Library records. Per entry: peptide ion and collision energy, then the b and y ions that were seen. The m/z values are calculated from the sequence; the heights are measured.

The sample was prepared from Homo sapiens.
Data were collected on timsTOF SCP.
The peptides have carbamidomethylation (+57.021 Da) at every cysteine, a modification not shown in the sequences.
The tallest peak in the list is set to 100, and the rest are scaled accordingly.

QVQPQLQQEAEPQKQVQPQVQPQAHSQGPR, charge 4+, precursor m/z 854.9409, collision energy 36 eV
356.1928 29 b3
453.2456 19 b4
489.2492 100 y9 2+
544.2838 32 y5
715.3684 38 y13 2+
752.3798 17 y7
822.4468 13 b7
828.9319 57 y15 2+
892.9612 37 y16 2+
1079.5480 22 b9

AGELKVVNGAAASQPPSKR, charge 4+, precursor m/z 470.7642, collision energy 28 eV
258.1085 14 b3
292.6794 53 y5 2+
349.2158 66 b7 2+
390.2459 34 y3
400.2247 50 y7 2+
434.7480 61 b9 2+
435.7432 61 y8 2+
470.2665 100 b10 2+
471.2618 15 y9 2+
487.2987 24 y4
584.3515 98 y5
598.3559 41 b6
697.4243 14 b7
799.4421 23 y7
868.4887 23 b9
941.5163 16 y9
1081.6000 33 b12

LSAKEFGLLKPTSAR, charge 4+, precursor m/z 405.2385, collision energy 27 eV
266.1479 31 y5 2+
333.1881 29 y3
400.2554 10 b4
434.2358 20 y4
531.2885 100 y5
545.3244 16 y10 2+
659.3835 31 y6
673.8932 22 y12 2+
733.3879 20 b7
772.4676 15 y7
885.5516 11 y8
942.5731 12 y9

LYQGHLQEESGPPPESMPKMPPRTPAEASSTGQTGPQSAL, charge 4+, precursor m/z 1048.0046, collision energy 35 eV
515.2824 40 y5
572.3038 62 y6
621.7911 100 b11 2+
670.3175 58 b12 2+
673.3516 27 y7
801.4101 16 y8

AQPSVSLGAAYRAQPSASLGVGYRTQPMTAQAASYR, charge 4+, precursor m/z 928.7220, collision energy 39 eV
200.1030 76 b2
496.2514 31 y4
548.2662 100 y10 2+
612.2955 26 y11 2+
683.3723 11 b7
928.9572 65 y17 2+